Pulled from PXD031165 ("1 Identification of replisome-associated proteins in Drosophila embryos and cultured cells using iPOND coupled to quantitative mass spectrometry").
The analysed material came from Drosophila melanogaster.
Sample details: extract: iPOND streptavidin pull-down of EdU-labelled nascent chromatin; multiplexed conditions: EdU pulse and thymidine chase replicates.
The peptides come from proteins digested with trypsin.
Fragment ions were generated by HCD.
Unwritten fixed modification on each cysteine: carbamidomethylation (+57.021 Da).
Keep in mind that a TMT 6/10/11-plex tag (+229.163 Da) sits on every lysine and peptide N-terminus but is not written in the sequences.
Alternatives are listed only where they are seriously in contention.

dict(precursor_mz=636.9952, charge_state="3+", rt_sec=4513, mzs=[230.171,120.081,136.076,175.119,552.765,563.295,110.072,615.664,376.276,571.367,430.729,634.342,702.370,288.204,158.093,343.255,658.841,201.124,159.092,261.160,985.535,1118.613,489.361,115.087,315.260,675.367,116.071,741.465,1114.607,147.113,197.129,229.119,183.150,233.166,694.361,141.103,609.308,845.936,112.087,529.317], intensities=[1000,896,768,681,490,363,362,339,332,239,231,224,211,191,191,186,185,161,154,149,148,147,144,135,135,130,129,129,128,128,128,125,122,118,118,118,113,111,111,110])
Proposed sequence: MDRLDEDIVALM(+15.99)SR (fairly high)
Formula: C76[13C]4H138N21[15N]O27S2
Precursor error: -0.5 ppm
Share of listed intensity explained: 38%
Cleavages seen: 6 of 13
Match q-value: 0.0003
Organism: Drosophila melanogaster
Precursor neutral mass: 1907.964 Da
Residues the ladder does not order: M1-D5, E6-D7, L11-S13
Assignments: R-NH3 immonium = 112.09 | y1-NH3 = 158.09 | y1 = 175.12 | tag ion = 230.17 | b5^2 = 430.73 | b7^2 = 552.77 | b8^2 = 609.31 | precursor-CH4SO^3 = 615.66 | b9^2 = 658.84 | b10^2 = 694.36 | y7-CH4SO = 741.47 | y9-CH4SO = 985.54